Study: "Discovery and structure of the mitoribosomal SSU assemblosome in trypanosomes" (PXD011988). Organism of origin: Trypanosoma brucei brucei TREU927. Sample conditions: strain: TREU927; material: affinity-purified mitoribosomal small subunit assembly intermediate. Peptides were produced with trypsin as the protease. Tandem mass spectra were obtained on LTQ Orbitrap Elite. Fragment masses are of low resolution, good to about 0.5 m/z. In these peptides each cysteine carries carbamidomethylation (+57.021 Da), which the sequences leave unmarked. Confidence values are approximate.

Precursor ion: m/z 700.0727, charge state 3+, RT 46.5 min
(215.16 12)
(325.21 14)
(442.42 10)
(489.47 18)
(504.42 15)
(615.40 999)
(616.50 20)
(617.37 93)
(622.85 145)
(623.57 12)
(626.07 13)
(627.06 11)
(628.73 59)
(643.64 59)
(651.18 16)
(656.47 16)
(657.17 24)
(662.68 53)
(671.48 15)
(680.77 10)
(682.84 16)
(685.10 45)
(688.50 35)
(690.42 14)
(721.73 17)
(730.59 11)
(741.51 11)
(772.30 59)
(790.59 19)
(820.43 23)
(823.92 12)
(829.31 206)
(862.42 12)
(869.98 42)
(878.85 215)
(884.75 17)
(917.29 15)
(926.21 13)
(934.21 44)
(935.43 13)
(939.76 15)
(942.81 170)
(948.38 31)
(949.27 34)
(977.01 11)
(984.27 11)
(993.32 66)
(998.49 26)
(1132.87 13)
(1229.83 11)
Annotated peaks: {"y5": 617.37, "y16-H2O³⁺": 622.85, "y11²⁺": 643.64, "b6": 657.17, "y17³⁺": 662.68, "b12²⁺": 685.10, "y13²⁺": 772.30, "y14²⁺": 829.31, "y15²⁺": 878.85, "y16²⁺": 942.81, "y17²⁺": 993.32}
ID: ITQVNTRPPTFLLQLQTK
Certainty: almost certain, 99%
PTMs: none; Error: +0.8 ppm; Explained intensity: 40%; Cleavages seen: 9 of 17; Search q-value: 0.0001; From protein: GTP-binding protein, putative (Tb07.29D18.100, Q57TZ4); Position in protein: 516-533; Residues the ladder does not order: P8-L12, Q14-K18